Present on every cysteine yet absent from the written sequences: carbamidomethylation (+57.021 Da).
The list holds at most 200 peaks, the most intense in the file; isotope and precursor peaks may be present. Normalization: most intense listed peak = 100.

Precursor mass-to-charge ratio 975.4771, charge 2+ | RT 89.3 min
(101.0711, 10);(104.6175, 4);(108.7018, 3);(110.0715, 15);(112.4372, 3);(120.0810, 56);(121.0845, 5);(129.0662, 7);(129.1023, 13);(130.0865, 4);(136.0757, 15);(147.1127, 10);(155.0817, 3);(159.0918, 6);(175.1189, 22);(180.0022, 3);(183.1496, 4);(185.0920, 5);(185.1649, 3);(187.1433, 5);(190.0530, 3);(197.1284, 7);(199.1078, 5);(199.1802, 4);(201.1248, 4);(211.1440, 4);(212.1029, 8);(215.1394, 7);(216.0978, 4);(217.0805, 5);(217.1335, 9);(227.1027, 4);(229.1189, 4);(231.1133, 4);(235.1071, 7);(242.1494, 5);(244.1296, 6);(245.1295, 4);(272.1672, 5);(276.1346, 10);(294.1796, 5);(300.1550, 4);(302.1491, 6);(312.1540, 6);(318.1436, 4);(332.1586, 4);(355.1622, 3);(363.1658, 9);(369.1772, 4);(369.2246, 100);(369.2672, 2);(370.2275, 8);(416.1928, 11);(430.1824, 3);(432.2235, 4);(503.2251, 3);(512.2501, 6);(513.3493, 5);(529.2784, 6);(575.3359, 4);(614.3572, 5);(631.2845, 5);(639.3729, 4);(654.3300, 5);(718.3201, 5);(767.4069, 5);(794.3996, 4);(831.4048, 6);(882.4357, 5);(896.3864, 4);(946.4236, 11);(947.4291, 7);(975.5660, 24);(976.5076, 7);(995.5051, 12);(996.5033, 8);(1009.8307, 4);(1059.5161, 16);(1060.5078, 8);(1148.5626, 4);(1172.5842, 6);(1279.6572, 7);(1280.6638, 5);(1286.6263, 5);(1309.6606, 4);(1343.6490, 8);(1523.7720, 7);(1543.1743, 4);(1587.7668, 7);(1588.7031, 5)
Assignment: GAFSPFGNIIDLSM[+15.9949]DPPR
Confidence: confident
Modifications: oxidation on M14; Molecular formula: C87H132N22O27S; Calculated monoisotopic mass: 1948.9353 Da; Error: +2.2 ppm; Matched intensity: 56%; Species: Homo sapiens; Measured neutral mass: 1948.940 Da
Peak identities:
y1: 175.12
y2: 272.17
y3: 369.22
y5: 631.28
y6: 718.32
y7: 831.40
y8: 946.42
y9: 1059.52
y10: 1172.58
y11: 1286.63
y12: 1343.65
y14: 1587.77
y14++: 794.40
b2: 129.07
b3: 276.13
b4: 363.17
y7-CH4SO: 767.41
y8-CH4SO: 882.44
y12-CH4SO: 1279.66
a2: 101.07
int. SP: 185.09
int. LS: 201.12
int. PF-CO: 217.13
int. ID: 229.12
int. FS: 235.11
int. PF: 245.13
int. PFG: 302.15
int. FSP: 332.16
int. PFGN: 416.19
int. FGNI: 432.22
int. PFGNI: 529.28
F immonium: 120.08
F immonium 13C: 121.08
y3 13C: 370.23
y8 13C: 947.43
y12-CH4SO 13C: 1280.66

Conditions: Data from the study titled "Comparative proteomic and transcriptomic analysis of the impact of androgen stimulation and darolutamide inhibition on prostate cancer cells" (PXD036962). Taxon: Homo sapiens. The protease used was trypsin. MS2 spectra: HCD, acquired on Q Exactive Plus.